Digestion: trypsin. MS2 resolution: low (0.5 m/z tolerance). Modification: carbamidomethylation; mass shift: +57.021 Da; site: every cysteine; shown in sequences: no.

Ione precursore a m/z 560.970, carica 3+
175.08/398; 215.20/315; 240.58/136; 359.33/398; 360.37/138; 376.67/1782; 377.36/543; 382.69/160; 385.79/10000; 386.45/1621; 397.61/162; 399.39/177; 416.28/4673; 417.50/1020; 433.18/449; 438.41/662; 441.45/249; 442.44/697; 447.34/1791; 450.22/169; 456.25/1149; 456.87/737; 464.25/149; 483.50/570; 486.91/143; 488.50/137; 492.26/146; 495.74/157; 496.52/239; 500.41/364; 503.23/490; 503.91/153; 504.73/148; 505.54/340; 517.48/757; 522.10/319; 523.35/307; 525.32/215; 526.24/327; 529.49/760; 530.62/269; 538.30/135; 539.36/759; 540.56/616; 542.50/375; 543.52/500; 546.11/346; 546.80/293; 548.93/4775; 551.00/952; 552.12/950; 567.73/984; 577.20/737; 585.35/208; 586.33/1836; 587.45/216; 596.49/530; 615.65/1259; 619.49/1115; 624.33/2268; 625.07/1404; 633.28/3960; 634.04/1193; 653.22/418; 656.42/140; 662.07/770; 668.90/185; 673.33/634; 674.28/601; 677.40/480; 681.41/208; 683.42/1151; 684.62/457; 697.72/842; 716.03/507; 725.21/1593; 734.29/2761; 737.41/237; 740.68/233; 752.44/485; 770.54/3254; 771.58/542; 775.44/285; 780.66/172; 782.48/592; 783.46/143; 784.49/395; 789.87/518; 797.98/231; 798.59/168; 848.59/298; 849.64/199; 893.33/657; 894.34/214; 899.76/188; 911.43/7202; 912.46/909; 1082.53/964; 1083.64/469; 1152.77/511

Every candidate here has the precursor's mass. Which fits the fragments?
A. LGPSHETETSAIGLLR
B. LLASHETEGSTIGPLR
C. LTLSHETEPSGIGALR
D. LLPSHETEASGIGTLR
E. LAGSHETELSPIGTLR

Answer: C

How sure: 99%
Ions assigned: y1 = 175.08, b2 = 215.20, y3 = 359.33, y3 isotope = 360.37, y8-H2O++ = 376.67, y8++ = 385.79, y4 = 416.28, b8-H2O++ = 447.34, b8++ = 456.25, b11-H2O++ = 567.73, y6 = 586.33, y6 isotope = 587.45, b12-H2O++ = 624.33, b12++ = 633.28, y7 = 673.33, y13++ = 677.40, b6 = 681.41, b14++ = 697.72, y14++ = 734.29, y8-H2O = 752.44, y8 = 770.54, y8 isotope = 771.58, b7 = 782.48, b7 isotope = 783.46, y15++ = 784.49, b8 = 911.43, b8 isotope = 912.46